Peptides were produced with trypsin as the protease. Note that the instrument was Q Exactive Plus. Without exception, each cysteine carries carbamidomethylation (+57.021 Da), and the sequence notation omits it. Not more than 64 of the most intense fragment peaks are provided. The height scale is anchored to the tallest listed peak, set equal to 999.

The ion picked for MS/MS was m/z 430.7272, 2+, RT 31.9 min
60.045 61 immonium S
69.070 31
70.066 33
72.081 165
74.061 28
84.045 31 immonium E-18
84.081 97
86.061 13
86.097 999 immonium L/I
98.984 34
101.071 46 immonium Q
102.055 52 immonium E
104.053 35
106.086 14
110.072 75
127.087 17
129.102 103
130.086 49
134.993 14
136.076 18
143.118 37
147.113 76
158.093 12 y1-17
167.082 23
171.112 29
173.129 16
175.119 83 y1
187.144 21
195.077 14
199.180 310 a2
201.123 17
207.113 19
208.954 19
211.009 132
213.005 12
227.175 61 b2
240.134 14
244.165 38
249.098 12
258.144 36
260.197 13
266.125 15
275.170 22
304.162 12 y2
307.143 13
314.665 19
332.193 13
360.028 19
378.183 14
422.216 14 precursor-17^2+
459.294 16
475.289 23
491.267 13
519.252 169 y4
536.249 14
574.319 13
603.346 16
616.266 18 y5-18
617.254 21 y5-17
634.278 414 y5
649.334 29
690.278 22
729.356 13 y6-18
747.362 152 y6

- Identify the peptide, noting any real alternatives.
  ILDSQER
Estimated confidence: 0.99